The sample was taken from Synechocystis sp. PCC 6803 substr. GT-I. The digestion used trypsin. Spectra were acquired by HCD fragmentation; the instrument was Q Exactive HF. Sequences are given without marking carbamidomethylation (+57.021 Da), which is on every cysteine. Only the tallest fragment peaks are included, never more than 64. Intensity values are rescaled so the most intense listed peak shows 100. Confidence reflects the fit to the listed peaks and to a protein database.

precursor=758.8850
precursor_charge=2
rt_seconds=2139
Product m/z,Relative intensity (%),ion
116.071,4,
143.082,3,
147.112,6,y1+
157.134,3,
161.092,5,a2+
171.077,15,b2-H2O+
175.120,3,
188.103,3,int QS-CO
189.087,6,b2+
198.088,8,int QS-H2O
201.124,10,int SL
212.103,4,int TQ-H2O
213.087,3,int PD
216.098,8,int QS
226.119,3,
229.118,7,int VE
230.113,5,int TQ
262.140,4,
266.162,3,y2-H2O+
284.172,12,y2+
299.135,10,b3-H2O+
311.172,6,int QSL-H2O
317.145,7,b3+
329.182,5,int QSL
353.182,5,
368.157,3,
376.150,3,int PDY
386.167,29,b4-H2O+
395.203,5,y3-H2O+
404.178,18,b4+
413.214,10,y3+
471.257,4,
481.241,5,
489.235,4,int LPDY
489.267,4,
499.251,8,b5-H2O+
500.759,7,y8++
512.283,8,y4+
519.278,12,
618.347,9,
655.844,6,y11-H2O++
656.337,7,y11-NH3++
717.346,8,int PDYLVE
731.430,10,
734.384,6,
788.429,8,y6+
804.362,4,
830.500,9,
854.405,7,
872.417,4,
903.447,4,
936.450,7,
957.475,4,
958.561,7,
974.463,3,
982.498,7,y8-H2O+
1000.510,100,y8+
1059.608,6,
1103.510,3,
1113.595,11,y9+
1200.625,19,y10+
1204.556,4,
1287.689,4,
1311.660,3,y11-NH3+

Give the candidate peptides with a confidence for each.
1. STQSLPDYLVEHK [99%]

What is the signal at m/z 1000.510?
The annotation at m/z 1000.510 is y8+, which stands for the last 8 residues (PDYLVEHK), charge 1+.

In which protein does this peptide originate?
Carbamoyl phosphate synthase small chain (carA, P74587), residues 98 to 110.